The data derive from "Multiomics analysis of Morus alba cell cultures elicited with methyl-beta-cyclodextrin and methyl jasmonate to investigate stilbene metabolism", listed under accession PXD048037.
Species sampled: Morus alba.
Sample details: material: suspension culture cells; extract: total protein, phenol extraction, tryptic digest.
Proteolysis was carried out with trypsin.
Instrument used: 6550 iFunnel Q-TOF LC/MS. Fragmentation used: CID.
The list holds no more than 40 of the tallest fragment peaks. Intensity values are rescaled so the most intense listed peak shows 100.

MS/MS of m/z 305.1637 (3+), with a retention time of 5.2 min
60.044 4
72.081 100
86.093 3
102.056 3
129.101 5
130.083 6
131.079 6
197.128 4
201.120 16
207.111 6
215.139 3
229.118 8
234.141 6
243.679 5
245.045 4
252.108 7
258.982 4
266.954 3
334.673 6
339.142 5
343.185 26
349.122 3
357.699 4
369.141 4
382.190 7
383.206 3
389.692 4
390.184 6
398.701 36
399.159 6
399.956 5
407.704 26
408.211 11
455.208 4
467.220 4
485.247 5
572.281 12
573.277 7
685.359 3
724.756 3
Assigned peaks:
60.044,imm S
72.081,imm V
102.056,imm E
129.101,y1-H2O
201.120,a2
229.118,b2
234.141,y2
252.108,internal HN
334.673,y6-NH3++
339.142,internal SHN
343.185,y6++
398.701,y7-H2O++
407.704,y7++
485.247,y4
572.281,y5
685.359,y6
Putative peptide: VELSHNSK, 0.99
Molecular formula: C38H64N12O14; Calculated mass: 912.4665 Da; Precursor error: +3.0 ppm; Matched intensity: 70%; Protein match: Serine/arginine-rich splicing factor 7 (L484_027802, W9RD44); Protein positions: 66-73; Stretches of unproven order: H5-N6, S7-K8